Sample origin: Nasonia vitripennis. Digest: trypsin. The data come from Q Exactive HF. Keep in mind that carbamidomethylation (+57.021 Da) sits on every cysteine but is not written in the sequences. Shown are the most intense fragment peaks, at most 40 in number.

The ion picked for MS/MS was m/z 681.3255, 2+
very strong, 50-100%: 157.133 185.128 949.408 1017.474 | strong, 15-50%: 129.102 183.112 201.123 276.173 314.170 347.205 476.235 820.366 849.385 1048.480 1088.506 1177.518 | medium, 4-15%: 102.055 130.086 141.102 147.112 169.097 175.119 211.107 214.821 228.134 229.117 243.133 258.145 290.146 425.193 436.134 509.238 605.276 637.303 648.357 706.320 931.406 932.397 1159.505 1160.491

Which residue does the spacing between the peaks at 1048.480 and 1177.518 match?
The step is 129.038; glutamate (E) has residue mass 129.043 and matches it.

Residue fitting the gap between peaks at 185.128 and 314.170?
The separation is 129.042, consistent with glutamate (E) at residue mass 129.043.

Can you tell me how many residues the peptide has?
12 amino acid residues.

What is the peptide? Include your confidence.
ALEVENTEAEEK
P(correct): 99%

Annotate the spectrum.
- a2, 157.133
- b2, 185.128
- y8, 949.408
- y9, 1048.480
- b3, 314.170
- y1-H2O, 129.102
- y10, 1177.518
- y7, 820.366
- y4, 476.235
- internal EV-CO, 201.123
- y8-H2O, 931.406
- y6, 706.320
- y1, 147.112
- y10-H2O, 1159.505
- internal EV, 229.117
- E immonium, 102.055
- y5, 605.276
- internal LE, 243.133
- y2-H2O, 258.145
- internal EV-H2O, 211.107
- y10-NH3, 1160.491
- y1-NH3, 130.086